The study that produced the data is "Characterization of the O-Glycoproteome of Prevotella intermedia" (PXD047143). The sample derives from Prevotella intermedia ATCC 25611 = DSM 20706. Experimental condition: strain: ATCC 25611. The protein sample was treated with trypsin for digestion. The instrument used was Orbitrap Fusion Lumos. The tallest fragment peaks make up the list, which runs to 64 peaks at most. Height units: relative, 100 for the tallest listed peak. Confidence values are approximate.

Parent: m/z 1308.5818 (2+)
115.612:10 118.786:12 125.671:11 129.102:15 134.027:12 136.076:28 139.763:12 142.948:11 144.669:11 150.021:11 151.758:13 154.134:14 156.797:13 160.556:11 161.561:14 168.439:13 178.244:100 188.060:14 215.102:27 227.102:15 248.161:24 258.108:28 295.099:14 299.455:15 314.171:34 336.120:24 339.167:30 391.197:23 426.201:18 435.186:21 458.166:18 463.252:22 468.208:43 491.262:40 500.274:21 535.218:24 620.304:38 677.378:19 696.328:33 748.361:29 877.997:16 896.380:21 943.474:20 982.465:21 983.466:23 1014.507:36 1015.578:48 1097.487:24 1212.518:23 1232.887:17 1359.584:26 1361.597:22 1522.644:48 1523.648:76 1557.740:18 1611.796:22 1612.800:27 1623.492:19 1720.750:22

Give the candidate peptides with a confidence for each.
VDVYGDAQFVYFDDYAQEGWTK
Confidence in the match: very strong, 99%
Other possibilities: none

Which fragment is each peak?
248.161 → y2
491.262 → y4
620.304 → y5
748.361 → y6
982.465 → y8
1097.487 → y9
1212.518 → y10
1359.584 → y11
1522.644 → y12
215.102 → b2
314.171 → b3
129.102 → y1-H2O
336.120 → internal YGD
435.186 → internal DVYG
136.076 → imm. Y
983.466 → y8 13C
1523.648 → y12 13C

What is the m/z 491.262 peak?
Ion: y4. m/z: 491.262. Corresponds to the last 4 residues (GWTK), charge 1+.